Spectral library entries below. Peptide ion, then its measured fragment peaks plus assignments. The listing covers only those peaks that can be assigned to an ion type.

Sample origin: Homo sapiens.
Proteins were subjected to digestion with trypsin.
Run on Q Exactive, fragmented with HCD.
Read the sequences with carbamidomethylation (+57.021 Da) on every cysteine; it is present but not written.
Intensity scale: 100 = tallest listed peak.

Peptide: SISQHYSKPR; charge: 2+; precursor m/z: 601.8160
[
84.045;15 [Q-NH3 immonium],
84.081;49 [K-NH3 immonium],
86.097;29 [L/I immonium],
101.071;17 [Q immonium],
110.072;57 [H immonium],
112.087;8 [R-NH3 immonium],
136.076;9 [Y immonium],
173.128;100 [a2],
175.119;47 [y1],
201.123;35 [b2],
216.098;11 [int SQ],
255.145;7 [y2-NH3],
272.171;23 [y2],
301.130;7 [int HY],
353.156;8 [int SQH],
394.214;30 [y6^2],
449.733;9 [y7-NH3^2],
487.298;27 [y4],
501.759;21 [y8^2],
650.362;50 [y5],
787.421;37 [y6],
915.480;8 [y7],
1002.511;30 [y8]
]
Certainty: 0.99

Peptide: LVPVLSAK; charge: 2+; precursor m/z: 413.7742
[
70.066;50 [P immonium],
72.081;49 [V immonium],
84.081;18 [K-NH3 immonium],
86.097;100 [L/I immonium],
129.102;22 [y1-H2O],
130.086;10 [y1-NH3],
147.113;22 [y1],
169.134;26 [int VP-CO],
185.165;55 [a2],
197.128;24 [int VP],
200.139;4 [y2-H2O],
201.123;6 [y2-NH3],
213.160;10 [b2],
218.150;7 [y2],
305.182;14 [y3],
307.697;21 [y6^2],
310.213;6 [b3],
397.243;4 [int PVLS],
418.265;23 [y4],
517.334;11 [y5],
614.388;18 [y6]
]
Certainty: 0.99

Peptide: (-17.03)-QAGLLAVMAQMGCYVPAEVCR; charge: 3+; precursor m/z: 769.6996
[
169.134;5 [int VP-CO],
175.119;14 [y1],
185.128;5 [int LA],
197.128;4 [int VP],
201.124;39 [int EV-CO],
229.118;14 [int EV],
242.149;7 [int AGL],
298.142;7 [int PAE],
325.187;44 [a4],
331.143;5 [int MAQ],
335.150;5 [y2],
353.182;52 [b4],
366.178;8 [y6^2],
434.221;5 [y3],
438.271;7 [a5],
466.267;41 [b5],
537.304;35 [b6],
634.295;7 [y5],
636.368;22 [b7],
731.350;100 [y6],
830.424;7 [y7],
993.488;8 [y8],
1210.525;14 [y10]
]
Certainty: 0.99

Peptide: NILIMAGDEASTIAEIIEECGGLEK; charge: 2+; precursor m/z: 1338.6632
[
197.128;10 [int TI-H2O],
200.139;46 [a2],
215.139;12 [int TI],
227.176;9 [int IL],
228.134;72 [b2],
244.092;10 [int AGD],
314.172;17 [int IAE],
341.219;100 [b3],
454.302;36 [b4],
503.281;11 [y5],
585.339;13 [b5],
663.313;14 [y6],
792.354;13 [y7],
921.402;37 [y8],
1034.477;17 [y9],
1147.557;11 [y10],
1276.599;10 [y11],
1347.637;37 [y12],
1460.723;11 [y13],
1719.854;10 [y16],
2020.947;29 [y19]
]
Certainty: 0.99

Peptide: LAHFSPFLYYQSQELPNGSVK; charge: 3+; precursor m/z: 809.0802
[
185.091;6 [int SP],
212.103;5 [int PN],
216.098;15 [int QS],
269.124;6 [int PNG],
292.130;17 [int YQ],
299.138;11 [int YY-CO],
322.187;19 [b3],
327.133;13 [int YY],
390.236;6 [y4],
556.291;20 [b5],
584.310;6 [y6-NH3],
601.332;100 [y6],
714.419;26 [y7],
800.411;26 [b7],
843.458;17 [y8],
885.502;6 [a8],
913.492;36 [b8],
971.517;10 [y9],
1058.546;31 [y10],
1076.552;31 [b9],
1169.576;14 [y11-NH3],
1239.624;7 [b10]
]
Certainty: 0.99